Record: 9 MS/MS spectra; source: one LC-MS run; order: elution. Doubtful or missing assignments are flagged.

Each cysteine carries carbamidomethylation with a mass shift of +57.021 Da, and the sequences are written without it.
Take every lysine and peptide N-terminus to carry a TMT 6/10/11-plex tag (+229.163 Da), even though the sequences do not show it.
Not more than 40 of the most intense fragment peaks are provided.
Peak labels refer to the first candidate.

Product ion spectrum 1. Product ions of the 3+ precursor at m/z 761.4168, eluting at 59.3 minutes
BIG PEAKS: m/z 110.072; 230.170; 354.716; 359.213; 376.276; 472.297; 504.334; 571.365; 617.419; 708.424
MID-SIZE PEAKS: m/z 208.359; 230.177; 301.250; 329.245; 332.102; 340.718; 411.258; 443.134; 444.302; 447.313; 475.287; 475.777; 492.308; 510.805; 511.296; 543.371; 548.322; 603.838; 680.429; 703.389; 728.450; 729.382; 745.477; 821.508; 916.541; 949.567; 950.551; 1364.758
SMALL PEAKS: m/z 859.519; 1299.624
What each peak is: b3 = 571.365; y3 = 504.334; b4^2 = 354.716; imm H = 110.072; b4 = 708.424; b2 = 472.297; cleaved tag = 230.170; y1 = 376.276; y4 = 617.419; b1 = 359.213; b5 = 821.508; a4 = 680.429; y2 = 447.313; b5^2 = 411.258; b6^2 = 475.287; y5-17 = 728.450; a2 = 444.302; a3 = 543.371; y7 = 916.541; internal-CGN = 332.102; b9^2 = 603.838; y5 = 745.477; b6 = 949.567; b7^2 = 510.805; y6 = 859.519
Peptide candidates: {"EIVHIQAGQ[Deamidated]CGNQIGAK": "65%", "EIVHIQ[Deamidated]AGQCGNQIGAK": "15%", "EIVHLQ[Deamidated]AGQCGNQIGAK": "15%"}

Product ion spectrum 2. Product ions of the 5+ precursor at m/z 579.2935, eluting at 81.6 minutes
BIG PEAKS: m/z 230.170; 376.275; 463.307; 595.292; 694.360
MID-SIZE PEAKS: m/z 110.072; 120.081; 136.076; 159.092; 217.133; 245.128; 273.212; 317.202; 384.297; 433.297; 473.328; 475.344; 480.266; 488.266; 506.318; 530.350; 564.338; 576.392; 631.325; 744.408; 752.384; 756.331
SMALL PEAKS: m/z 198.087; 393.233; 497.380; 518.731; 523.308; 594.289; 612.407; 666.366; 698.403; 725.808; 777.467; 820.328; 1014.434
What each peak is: b3 = 595.292; y2 = 463.307; b4 = 694.360; y1 = 376.275; cleaved tag = 230.170; imm H = 110.072; imm Y = 136.076; imm F = 120.081; internal-PF-28 = 217.133; internal-PF = 245.128; b2 = 480.266; b1 = 317.202; y3 = 576.392; a4 = 666.366; y5 = 777.467
Peptide candidates: {"SYDVPPPPM[Oxidation]EPDHPFYSNISK at M+1": "85%"}
Explained intensity: 71%
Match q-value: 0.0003

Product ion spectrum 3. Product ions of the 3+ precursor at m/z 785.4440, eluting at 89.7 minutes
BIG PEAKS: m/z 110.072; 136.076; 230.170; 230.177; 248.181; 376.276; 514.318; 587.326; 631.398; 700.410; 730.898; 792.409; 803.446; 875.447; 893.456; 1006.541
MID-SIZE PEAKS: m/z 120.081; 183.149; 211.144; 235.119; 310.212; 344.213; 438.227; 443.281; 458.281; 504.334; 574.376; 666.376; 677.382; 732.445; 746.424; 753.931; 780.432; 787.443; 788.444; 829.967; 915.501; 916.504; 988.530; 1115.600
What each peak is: y4 = 631.398; cleaved tag = 230.170; imm H = 110.072; b6 = 893.456; b5 = 792.409; b7 = 1006.541; y1 = 376.276; b3 = 514.318; y6 = 803.446; b6-18 = 875.447; imm Y = 136.076; internal-LP-28 = 183.149; internal-LP = 211.144; b2 = 443.281; b1 = 344.213; b4 = 677.382; y5 = 746.424; y11-17^2 = 666.376; b7-18 = 988.530; y3 = 574.376; internal-PIV = 310.212
Peptide candidates: {"NVAYDTLPIVVHGN[Deamidated]GPTK": "99%"}
Mass error: +2.3 ppm
Explained intensity: 66%
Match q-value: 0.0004
Source protein: Multifunctional procollagen lysine hydroxylase and glycosyltransferase LH3 (PLOD3, O60568)
Organism: Homo sapiens

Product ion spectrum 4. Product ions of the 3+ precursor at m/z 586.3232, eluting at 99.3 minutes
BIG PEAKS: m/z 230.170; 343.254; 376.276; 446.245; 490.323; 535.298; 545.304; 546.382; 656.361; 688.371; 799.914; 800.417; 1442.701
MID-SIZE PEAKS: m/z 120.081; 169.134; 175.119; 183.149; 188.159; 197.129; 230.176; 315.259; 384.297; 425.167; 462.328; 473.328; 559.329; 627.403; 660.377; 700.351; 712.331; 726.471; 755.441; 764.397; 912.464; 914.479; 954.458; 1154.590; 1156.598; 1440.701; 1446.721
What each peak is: cleaved tag = 230.170; b2 = 446.245; y1 = 376.276; y9^2 = 656.361; y7^2 = 535.298; b4 = 688.371; y3 = 546.382; b3 = 559.329; a4 = 660.377
Peptide candidates: {"TDLEMQIEGLK with a sodium ion in place of a proton (+21.982 Da); the site is not settled": "70%", "LFPPDDSPLPVSSR at M+1": "10%"}
More than one sequence is compatible with the scan.

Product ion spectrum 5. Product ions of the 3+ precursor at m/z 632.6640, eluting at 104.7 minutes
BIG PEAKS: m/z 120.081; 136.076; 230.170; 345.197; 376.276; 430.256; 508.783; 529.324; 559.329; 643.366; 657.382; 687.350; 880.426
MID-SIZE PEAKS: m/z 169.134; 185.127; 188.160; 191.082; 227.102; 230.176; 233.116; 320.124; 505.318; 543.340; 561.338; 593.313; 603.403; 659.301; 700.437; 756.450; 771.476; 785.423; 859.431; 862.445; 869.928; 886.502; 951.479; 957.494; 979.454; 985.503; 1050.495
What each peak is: no ion series assigned
Peptide candidates: unknown

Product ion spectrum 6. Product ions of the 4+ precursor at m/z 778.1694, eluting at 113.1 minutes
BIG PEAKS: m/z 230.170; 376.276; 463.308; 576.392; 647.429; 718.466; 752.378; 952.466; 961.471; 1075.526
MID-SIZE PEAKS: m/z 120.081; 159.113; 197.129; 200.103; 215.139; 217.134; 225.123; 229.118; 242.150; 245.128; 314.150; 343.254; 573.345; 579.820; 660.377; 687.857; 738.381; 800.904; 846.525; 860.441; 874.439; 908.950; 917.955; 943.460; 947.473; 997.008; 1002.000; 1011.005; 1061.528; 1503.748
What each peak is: b11^2 = 752.378; y2 = 463.308; y1 = 376.276; b15-18^2 = 952.466; y3 = 576.392; y4 = 647.429; cleaved tag = 230.170; b17^2 = 1075.526; y5 = 718.466; b15^2 = 961.471; b13^2 = 874.439; b10^2 = 687.857; b14-18^2 = 908.950; b14^2 = 917.955; b12^2 = 800.904; y6 = 846.525; b8^2 = 579.820; internal-IQ = 242.150; b16^2 = 1011.005; b16-18^2 = 1002.000; internal-PF-28 = 217.134; b1 = 343.254; imm F = 120.081; b11 = 1503.748; b3 = 573.345; internal-VE = 229.118; b4 = 660.377; internal-QA = 200.103; internal-PF = 245.128
Peptide candidates: {"LTESINRDSEEPFSSVEIQAALSK at M+1": "99%"}
Explained intensity: 88%
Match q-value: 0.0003
Source protein: DNA replication licensing factor MCM3 (MCM3, P25205)
Organism: Homo sapiens

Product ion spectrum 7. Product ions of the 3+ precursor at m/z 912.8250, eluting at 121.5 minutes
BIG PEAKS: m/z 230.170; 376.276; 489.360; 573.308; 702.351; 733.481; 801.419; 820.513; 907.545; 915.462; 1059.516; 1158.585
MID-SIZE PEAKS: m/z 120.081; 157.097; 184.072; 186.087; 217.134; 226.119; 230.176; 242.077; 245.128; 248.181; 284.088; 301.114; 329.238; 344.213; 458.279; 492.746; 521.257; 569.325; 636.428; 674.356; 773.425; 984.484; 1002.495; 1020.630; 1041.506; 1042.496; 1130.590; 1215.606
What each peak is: y4 = 733.481; y1 = 376.276; b4 = 702.351; b8 = 1059.516; cleaved tag = 230.170; b5 = 801.419; y6 = 907.545; y2 = 489.360; b3 = 573.308; b6 = 915.462; y5 = 820.513; b9 = 1158.585; y3 = 636.428; y7 = 1020.630; b7 = 1002.495; b8-18 = 1041.506; imm F = 120.081; internal-PF-28 = 217.134; y20-18^2 = 1130.590; internal-GQ = 186.087; a5 = 773.425; b1 = 329.238; b8-17 = 1042.496; internal-GQD = 301.114; b10 = 1215.606; a4 = 674.356; b2 = 458.279; internal-PF = 245.128; b7-18 = 984.484; internal-GV = 157.097
Peptide candidates: {"VEDEVNSGVGQDGSLLSSPFLK at M+1": "99%"}
Explained intensity: 89%
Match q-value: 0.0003
Source protein: SLC35A4 upstream open reading frame protein (SLC35A4, L0R6Q1)
Organism: Homo sapiens

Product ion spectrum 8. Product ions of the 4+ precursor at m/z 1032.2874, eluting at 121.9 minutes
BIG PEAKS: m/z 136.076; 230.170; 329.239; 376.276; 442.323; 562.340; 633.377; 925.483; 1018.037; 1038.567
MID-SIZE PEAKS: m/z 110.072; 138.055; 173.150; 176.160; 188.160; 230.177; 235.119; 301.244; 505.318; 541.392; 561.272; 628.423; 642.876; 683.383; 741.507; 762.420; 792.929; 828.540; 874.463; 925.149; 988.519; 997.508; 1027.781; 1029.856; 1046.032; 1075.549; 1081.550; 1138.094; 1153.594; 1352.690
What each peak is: cleaved tag = 230.170; y1 = 376.276; b1 = 329.239; b2 = 442.323; y4 = 633.377; y6 = 925.483; y7 = 1038.567; y3 = 562.340; imm Y = 136.076; y16^2 = 1018.037; b18^2 = 1046.032; b3 = 541.392; b17^2 = 988.519; a1 = 301.244; b27^3 = 1029.856; b4 = 628.423; y10 = 1352.690; y5 = 762.420; y17^2 = 1075.549; b24^3 = 925.149; b19^2 = 1081.550; b11^2 = 642.876; b5 = 741.507; b14^2 = 792.929; b15^2 = 874.463; b6 = 828.540; y2 = 505.318; y8 = 1153.594; parent-17^4 = 1027.781; b20^2 = 1138.094
Peptide candidates: {"VLVSLSAGGRDEGNYLDDALVRQDAQDLYEAGEK at M+1": "99%"}
Explained intensity: 89%
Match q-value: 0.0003
Source protein: Annexin A4 (ANXA4, P09525)
Organism: Homo sapiens

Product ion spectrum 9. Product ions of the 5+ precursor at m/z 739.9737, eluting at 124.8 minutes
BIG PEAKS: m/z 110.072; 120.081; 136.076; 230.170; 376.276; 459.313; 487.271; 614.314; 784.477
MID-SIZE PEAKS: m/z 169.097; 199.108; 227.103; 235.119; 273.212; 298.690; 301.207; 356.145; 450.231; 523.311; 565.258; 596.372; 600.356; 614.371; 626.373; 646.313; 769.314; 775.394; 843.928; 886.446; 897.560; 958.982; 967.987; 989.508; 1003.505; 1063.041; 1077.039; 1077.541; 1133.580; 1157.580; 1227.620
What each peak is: imm H = 110.072; imm F = 120.081; b3 = 487.271; y2-64 = 459.313; y1 = 376.276; cleaved tag = 230.170; y8-64^2 = 614.314; b18^2+i = 1077.541; b7 = 886.446; b17^2 = 1003.505; y3-64 = 596.372; b18^2 = 1077.039; internal-PEE = 356.145; internal-PE = 227.103; b4 = 600.356; b16^2 = 967.987; b14^2 = 843.928; y8^2 = 646.313; internal-PE-28 = 199.108; b1 = 301.207; y2 = 523.311; b16-18^2 = 958.982; y8-64 = 1227.620; internal-PEEFEH = 769.314; a1 = 273.212; internal-HP = 235.119; b19^2 = 1133.580
Peptide candidates: {"AADLNGDLTATREEFTAFLHPEEFEHM[Oxidation]K at M+2": "90%"}
Explained intensity: 74%
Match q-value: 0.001
Source protein: Reticulocalbin-1 (RCN1, Q15293)
Organism: Homo sapiens

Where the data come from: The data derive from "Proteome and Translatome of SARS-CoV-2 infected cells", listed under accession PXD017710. The origin of the sample is Homo sapiens. Conditions of this sample: run type: fraction series; material: cells; fraction: 4. The protease used was trypsin. Spectra were recorded on Q Exactive HF using HCD fragmentation.